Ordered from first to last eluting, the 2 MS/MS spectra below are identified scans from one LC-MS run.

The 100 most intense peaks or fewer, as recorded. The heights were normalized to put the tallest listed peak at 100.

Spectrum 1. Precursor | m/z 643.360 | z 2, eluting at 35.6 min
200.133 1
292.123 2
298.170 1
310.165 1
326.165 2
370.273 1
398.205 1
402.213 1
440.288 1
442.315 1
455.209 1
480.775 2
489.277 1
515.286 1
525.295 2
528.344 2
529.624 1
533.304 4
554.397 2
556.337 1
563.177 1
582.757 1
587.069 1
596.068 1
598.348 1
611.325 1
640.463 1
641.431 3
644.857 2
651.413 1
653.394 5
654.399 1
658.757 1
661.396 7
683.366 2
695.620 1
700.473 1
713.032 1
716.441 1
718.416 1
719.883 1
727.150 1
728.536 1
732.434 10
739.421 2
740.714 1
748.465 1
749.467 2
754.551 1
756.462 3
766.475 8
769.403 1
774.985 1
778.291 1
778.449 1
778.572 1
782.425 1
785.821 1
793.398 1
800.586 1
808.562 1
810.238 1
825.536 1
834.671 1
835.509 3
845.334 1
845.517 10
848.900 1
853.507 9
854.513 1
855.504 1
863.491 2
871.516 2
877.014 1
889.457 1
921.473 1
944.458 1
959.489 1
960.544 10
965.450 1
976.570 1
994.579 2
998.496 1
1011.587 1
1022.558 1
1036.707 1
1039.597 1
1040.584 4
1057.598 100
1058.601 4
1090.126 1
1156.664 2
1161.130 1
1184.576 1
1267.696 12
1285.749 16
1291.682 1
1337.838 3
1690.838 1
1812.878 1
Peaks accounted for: y2 +SW (292.123), y4 +KL (533.304), y5 +K (661.396), y6 +A (732.434), y7 +I (845.517), y8 +D (960.544), y8++ (480.775), y9 +P (1057.598), y10 +V (1156.664), b3 +EVP (326.165), b9 (994.579), y4-H2O (515.286), b8-H2O (863.491), b9-H2O (976.570), a3 (298.170), internal KKL (370.273), internal PDIAK (525.295), internal PDIAKK (653.394), internal PDIAKK M+1 (654.399), y9 M+1 (1058.601)
Candidate sequences:
- EVPDIAKKLSW [confident]
Calculated monoisotopic mass: 1284.7078 Da; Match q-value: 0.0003; Neutral mass: 1284.705 Da; Residues whose order the peaks leave open: K8-L9, S10-W11

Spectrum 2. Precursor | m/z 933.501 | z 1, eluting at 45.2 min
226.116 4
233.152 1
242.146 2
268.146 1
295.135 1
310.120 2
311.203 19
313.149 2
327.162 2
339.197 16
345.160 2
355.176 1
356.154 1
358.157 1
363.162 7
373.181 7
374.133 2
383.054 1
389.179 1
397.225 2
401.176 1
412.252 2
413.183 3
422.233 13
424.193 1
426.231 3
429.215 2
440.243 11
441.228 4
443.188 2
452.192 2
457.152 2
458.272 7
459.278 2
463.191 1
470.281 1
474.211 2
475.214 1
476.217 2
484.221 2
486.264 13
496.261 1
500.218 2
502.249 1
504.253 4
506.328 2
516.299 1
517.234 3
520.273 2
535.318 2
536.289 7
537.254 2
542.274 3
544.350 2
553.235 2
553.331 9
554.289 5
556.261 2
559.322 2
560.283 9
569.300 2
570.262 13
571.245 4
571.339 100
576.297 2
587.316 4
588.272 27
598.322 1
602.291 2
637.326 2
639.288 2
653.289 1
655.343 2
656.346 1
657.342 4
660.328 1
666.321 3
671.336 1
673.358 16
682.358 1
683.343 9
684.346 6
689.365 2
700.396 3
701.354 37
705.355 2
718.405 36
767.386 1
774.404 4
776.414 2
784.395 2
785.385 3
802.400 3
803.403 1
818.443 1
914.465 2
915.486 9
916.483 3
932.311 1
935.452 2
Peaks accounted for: y6 (571.339), y7 +F (718.405), b3 +SQF (363.162), b5 +PG (517.234), b6 +A (588.272), b7 +I (701.354), b8 +T (802.400), y6-H2O (553.331), y7-H2O (700.396), b4-NH3 (443.188), b6-H2O (570.262), b6-NH3 (571.245), b7-H2O (683.343), b8-H2O (784.395), a6 (560.283), a7 (673.358), a8 (774.404), prec-H2O (915.486), internal PGA (226.116), internal GAI (242.146), internal PGAI (339.197), internal QFP (373.181), internal PGAIT (440.243), b7-H2O M+1 (684.346), b8 M+1 (803.403), prec-H2O M+1 (916.483)
Candidate sequences:
- SQFPGAITL [confident]
Calculated monoisotopic mass: 932.4967 Da; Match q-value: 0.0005; Neutral mass: 932.494 Da; Residues whose order the peaks leave open: S1-Q2, P4-G5

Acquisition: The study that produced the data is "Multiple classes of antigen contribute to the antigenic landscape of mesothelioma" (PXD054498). Sampled organism(s): Homo sapiens. The peptides were analyzed without enzymatic digestion. For these measurements the instrument was Bruker Daltonics timsTOF series.